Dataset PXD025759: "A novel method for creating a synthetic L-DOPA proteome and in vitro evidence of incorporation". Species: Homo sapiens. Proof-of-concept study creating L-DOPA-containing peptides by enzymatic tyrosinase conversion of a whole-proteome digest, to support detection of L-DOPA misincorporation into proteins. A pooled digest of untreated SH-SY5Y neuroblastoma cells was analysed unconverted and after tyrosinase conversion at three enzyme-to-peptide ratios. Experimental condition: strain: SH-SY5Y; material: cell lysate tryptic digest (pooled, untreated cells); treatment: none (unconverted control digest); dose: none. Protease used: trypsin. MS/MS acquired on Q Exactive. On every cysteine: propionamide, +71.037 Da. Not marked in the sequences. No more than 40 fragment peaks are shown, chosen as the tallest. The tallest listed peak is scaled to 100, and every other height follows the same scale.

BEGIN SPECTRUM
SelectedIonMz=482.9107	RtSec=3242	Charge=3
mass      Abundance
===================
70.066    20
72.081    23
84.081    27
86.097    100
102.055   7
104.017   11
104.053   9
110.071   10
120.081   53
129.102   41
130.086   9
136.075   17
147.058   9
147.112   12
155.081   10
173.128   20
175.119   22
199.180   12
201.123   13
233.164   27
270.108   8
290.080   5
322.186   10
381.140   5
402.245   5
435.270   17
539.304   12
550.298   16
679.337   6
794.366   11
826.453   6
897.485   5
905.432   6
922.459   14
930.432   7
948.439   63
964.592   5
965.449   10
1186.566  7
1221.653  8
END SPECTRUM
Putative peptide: FICDASSLHQVR (confidence 99%)
Mods: only the fixed ones
Calculated mass: 1445.7085 Da
Error: +1.2 ppm
Share of listed intensity explained: 40%
Bonds covered: 6 of 11
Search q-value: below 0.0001
From protein: Translational activator of cytochrome c oxidase 1 (TACO1, Q9BSH4)
Organism: Homo sapiens
Neutral mass: 1445.710 Da
Fragment matches: 72.081 (imm(V)); 86.097 (imm(L/I)); 110.071 (imm(H)); 120.081 (imm(F)); 175.119 (y1); 233.164 (a2); 402.245 (y3); 539.304 (y4); 826.453 (y7); 897.485 (y8); 1186.566 (y10)